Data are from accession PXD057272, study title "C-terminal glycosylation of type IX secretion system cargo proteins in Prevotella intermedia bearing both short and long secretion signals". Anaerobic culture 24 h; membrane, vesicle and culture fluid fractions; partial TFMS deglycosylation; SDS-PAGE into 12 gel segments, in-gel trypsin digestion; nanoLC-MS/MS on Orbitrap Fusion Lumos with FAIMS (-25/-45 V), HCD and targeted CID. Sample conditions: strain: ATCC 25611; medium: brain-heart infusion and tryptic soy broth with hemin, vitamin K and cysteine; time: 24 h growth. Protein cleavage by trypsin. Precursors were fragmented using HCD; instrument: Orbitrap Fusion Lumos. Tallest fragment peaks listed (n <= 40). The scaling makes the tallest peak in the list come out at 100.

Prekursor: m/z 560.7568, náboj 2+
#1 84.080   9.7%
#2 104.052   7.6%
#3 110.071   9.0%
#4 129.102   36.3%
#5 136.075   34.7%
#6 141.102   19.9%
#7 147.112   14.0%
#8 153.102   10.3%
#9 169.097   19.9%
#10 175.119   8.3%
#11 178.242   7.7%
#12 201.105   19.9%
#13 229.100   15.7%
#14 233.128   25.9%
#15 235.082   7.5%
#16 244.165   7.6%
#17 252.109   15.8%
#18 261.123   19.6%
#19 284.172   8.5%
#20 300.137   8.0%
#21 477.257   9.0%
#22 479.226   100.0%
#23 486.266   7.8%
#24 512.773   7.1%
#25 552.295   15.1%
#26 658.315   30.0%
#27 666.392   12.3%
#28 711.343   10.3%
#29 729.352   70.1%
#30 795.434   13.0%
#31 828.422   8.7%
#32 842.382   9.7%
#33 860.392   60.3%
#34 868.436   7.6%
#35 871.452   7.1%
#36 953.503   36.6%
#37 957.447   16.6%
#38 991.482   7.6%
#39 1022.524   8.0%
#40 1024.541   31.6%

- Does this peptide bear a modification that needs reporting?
  No reportable modification.

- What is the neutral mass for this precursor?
  Using (m/z − 1.00728) × 2, the mass is 1119.499 Da.

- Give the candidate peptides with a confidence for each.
  YPMAGETSHK - 0.99

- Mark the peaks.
  84.080 imm K-NH3 | 104.052 imm M | 110.071 imm H | 129.102 y1-H2O | 136.075 imm Y | 147.112 y1 | 201.105 int. PM-CO | 229.100 int. PM | 233.128 a2 | 261.123 b2 | 284.172 y2 | 300.137 int. PMA | 479.226 y9^2 | 658.315 y6 | 711.343 y7-H2O | 729.352 y7 | 842.382 y8-H2O | 860.392 y8 | 957.447 y9